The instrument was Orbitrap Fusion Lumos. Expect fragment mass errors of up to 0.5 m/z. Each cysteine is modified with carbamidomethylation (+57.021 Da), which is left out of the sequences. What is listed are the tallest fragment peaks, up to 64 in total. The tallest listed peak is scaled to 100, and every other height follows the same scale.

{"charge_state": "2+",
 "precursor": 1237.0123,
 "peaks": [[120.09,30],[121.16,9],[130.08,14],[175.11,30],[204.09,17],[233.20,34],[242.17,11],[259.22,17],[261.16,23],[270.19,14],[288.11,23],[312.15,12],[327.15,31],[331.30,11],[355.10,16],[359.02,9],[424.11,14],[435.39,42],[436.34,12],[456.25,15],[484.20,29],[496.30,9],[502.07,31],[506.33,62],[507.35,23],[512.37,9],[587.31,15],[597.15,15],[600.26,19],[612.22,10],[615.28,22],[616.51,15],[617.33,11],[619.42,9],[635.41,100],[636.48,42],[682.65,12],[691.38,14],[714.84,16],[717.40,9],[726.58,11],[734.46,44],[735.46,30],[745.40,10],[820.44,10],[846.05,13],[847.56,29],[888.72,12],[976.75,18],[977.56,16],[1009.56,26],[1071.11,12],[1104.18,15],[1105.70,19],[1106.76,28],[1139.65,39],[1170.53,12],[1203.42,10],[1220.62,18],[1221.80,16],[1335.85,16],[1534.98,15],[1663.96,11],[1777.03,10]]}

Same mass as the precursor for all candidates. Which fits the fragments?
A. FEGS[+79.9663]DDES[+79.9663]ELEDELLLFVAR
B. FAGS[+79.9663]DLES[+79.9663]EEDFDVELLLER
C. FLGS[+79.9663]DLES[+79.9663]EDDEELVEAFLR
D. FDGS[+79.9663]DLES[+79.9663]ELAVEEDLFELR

Answer: C
Count the b and y ions that match: 2 for A, 1 for B, 15 for C and 5 for D.

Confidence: 99%
Matched peaks: y1 (175.11); a2 (233.20); b2 (261.16); y2-H2O (270.19); y2 (288.11); y3 (435.39); y3 13C (436.34); b5-H3PO4 (502.07); y4 (506.33); y4 13C (507.35); b5 (600.26); b6-H3PO4 (615.28); y5 (635.41); y5 13C (636.48); y6-NH3 (717.40); y6 (734.46); y7 (847.56); y15-H3PO4^2+ (888.72); y8 (976.75); b8 (1009.56); y9 (1105.70); y10 (1220.62); y10 13C (1221.80); y11 (1335.85)